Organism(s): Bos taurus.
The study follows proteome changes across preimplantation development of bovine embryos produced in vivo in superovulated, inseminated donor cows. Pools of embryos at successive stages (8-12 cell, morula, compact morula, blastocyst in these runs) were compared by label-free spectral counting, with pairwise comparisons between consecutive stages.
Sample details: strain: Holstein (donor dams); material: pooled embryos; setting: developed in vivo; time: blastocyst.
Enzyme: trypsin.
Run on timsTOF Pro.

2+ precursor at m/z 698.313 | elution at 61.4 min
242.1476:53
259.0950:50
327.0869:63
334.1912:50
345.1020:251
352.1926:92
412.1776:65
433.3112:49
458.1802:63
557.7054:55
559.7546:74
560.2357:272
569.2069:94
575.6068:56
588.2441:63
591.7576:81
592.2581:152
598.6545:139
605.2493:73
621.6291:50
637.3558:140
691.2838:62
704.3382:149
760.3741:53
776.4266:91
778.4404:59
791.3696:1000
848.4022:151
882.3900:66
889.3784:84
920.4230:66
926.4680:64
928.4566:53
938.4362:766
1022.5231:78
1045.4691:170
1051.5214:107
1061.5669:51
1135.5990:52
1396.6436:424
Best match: DDNLFSLEEEGK [highly likely]
Mods: none
Molecular formula: C59H90N14O25
Calculated monoisotopic mass: 1394.6202 Da
Share of listed intensity explained: 46%
Backbone bonds with an ion: 4 of 11
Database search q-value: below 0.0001
Protein's organism: Bos taurus
Observed mass: 1394.611 Da
Assigned peaks:
242.1476:53 [n/a]
259.0950:50 [n/a]
327.0869:63 [b3-H2O]
334.1912:50 [n/a]
345.1020:251 [b3]
352.1926:92 [n/a]
412.1776:65 [n/a]
433.3112:49 [n/a]
458.1802:63 [b4]
557.7054:55 [n/a]
559.7546:74 [n/a]
560.2357:272 [n/a]
569.2069:94 [n/a]
575.6068:56 [n/a]
588.2441:63 [n/a]
591.7576:81 [n/a]
592.2581:152 [n/a]
598.6545:139 [n/a]
605.2493:73 [b5]
621.6291:50 [n/a]
637.3558:140 [n/a]
691.2838:62 [n/a]
704.3382:149 [y6]
760.3741:53 [n/a]
776.4266:91 [n/a]
778.4404:59 [n/a]
791.3696:1000 [y7]
848.4022:151 [n/a]
882.3900:66 [n/a]
889.3784:84 [n/a]
920.4230:66 [y8-H2O]
926.4680:64 [n/a]
928.4566:53 [n/a]
938.4362:766 [y8]
1022.5231:78 [n/a]
1045.4691:170 [n/a]
1051.5214:107 [y9]
1061.5669:51 [n/a]
1135.5990:52 [n/a]
1396.6436:424 [n/a]